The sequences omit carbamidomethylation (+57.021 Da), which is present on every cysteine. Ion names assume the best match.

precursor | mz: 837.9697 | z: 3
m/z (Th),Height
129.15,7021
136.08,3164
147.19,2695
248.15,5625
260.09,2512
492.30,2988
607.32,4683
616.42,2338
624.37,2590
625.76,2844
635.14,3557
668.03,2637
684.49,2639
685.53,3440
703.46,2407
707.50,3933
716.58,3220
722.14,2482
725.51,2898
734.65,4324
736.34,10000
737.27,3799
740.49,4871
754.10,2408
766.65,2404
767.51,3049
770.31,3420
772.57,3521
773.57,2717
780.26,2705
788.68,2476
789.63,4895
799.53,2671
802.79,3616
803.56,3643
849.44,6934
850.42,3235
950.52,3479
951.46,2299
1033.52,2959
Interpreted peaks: 129.15 (y1-H2O), 147.19 (y1), 248.15 (y2), 260.09 (b3), 492.30 (y4), 607.32 (y5), 616.42 (b6), 703.46 (b7), 736.34 (y6), 737.27 (y6 M+1), 849.44 (y7), 850.42 (y7 M+1), 950.52 (y8), 951.46 (y8 M+1), 1033.52 (y9-H2O)
Candidate: SDGVKESS(+79.97)ES(+79.97)T(+79.97)NTTIEDEDTK (confidence 20%); or SDGVKESS(+79.97)ES(+79.97)TNT(+79.97)TIEDEDTK (confidence 20%); or SDGVKESSES(+79.97)T(+79.97)NT(+79.97)TIEDEDTK (confidence 10%); or SDGVKESS(+79.97)EST(+79.97)NT(+79.97)TIEDEDTK (confidence 10%)
The peaks do not settle the modification site.
Measured neutral mass: 2510.887 Da

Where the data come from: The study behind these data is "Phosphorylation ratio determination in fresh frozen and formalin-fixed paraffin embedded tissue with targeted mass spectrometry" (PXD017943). Derived from Homo sapiens. Measured on Orbitrap Fusion Lumos. Expect fragment mass errors of up to 0.5 m/z.